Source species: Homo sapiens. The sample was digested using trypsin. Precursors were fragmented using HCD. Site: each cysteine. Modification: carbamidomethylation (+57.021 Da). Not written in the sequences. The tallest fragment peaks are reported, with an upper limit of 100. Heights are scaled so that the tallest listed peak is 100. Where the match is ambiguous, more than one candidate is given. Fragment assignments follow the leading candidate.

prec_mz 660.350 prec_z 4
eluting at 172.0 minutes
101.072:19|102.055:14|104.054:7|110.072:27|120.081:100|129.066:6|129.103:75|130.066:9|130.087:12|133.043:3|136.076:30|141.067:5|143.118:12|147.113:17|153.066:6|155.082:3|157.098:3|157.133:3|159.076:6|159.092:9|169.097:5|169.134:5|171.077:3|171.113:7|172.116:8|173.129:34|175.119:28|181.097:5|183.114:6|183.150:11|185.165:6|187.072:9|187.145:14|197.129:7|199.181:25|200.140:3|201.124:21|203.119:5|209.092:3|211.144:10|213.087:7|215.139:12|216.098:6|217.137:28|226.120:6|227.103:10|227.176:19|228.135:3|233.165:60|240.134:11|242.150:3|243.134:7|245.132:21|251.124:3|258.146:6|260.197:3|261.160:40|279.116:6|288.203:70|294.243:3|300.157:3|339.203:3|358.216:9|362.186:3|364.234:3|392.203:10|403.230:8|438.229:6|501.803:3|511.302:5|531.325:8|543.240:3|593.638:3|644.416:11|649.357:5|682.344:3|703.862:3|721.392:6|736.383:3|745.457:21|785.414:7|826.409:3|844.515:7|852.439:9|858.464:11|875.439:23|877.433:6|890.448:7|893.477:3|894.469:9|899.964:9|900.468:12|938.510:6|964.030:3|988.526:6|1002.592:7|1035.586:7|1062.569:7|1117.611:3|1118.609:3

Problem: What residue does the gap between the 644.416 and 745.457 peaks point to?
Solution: The separation is 101.041, consistent with threonine (T) at residue mass 101.048.

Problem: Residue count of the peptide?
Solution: The peptide is 22 residues long.

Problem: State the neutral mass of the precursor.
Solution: The value is 2637.371 Da, the product of (m/z − 1.00728) and 4.

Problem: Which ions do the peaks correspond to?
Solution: 175.119 y1+ +R | 288.203 y2+ +L | 403.230 y3+ +D | 531.325 y4+ +K | 644.416 y5+ +L | 745.457 y6+ +T | 844.515 y7+ +V | 1002.592 y9+ +GT | 501.803 y9++ | 593.638 y15+++ | 261.160 b2+ +LF | 392.203 b3+ +M | 233.165 a2+ | 240.134 internal-GTV-H2O | 258.146 internal-GTV | 358.216 internal-MLL | 101.072 imm(Q) | 102.055 imm(E) | 104.054 imm(M) | 120.081 imm(F)

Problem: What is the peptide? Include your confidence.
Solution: LFMLLLEKEEQM[+15.9949]DGTVTLKDLR (0.95)

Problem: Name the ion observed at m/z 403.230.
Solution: The ion y3+ gives the peak at m/z 403.230; it corresponds to the last 3 residues (DLR), charge 1+.

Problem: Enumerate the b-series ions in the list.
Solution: b2 and b3.